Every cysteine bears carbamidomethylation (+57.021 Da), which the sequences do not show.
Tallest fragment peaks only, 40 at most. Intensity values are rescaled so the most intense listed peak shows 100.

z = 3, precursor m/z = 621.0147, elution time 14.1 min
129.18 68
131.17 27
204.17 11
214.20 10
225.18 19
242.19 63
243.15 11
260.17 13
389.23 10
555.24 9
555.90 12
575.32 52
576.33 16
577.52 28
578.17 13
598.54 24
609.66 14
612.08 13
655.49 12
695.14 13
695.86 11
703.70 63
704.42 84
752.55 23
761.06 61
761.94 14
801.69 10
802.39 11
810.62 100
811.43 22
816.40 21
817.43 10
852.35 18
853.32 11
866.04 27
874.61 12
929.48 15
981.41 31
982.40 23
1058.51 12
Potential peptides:
1. IQVNPNHEIIKPTTTR (confidence 99%)
Mods: none
Precursor mass error: +0.3 ppm
Bond coverage: 9 of 15
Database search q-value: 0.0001
Protein: DnaJ protein homolog 1 (DnaJ-1, Q24133)
Species: Drosophila melanogaster
Measured neutral mass: 1860.022 Da
Fragment ions:
214.20  a2
225.18  b2-17
242.19  b2
575.32  y5
576.33  y5 M+1
598.54  y10(2+)
655.49  y11(2+)
703.70  y12(2+) or y6
761.06  y13(2+)
801.69  y14-18(2+)
810.62  y14(2+)
816.40  y7
817.43  y7 M+1
874.61  y15(2+)
929.48  y8
1058.51  y9

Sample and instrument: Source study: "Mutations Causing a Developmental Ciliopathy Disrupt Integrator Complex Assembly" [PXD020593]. Species in the dataset: Drosophila melanogaster and Homo sapiens. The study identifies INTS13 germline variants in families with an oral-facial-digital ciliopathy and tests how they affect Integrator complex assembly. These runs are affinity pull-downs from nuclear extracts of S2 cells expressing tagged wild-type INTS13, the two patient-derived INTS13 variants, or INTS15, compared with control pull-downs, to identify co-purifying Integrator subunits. Nuclear extracts, anti-FLAG agarose immunoprecipitation, S-Trap digestion with trypsin; nanoLC-MS/MS on C18 PepMap column, Orbitrap Fusion, positive mode top-speed DDA with ion-trap CID MS/MS, label free. The sample: strain: S2. Protease used: trypsin. Run on Orbitrap Fusion. Fragment masses are of low resolution, good to about 0.5 m/z.